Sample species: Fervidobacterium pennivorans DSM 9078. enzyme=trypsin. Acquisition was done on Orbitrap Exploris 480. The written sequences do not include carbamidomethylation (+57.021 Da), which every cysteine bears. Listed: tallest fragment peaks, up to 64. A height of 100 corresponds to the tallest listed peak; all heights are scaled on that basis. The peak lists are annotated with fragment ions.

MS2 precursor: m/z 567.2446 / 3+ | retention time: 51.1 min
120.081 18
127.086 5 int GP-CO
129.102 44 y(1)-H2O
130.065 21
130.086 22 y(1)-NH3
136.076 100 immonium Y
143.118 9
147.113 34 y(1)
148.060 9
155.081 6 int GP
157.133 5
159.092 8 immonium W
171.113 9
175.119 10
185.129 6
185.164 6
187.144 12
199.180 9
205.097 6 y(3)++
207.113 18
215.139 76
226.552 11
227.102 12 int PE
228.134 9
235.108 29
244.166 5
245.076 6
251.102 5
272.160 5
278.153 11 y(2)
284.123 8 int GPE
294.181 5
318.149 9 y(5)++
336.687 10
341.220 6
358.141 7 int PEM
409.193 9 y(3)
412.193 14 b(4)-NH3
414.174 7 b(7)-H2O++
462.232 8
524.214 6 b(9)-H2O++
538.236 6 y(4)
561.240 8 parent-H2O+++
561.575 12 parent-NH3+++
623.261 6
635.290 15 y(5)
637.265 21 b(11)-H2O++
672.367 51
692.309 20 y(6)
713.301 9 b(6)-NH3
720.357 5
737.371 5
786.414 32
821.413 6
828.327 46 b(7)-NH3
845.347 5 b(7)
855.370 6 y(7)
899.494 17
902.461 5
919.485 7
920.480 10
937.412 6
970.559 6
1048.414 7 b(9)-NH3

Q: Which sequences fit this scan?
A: QSGRWDDYGPEMMK, very high
Looks chimeric with: YAINPLTGER (2+), giving y(1) 175.119, b(2) 235.108, b(4) 462.232, b(6) 672.367, y(7) 786.414, y(8) 899.494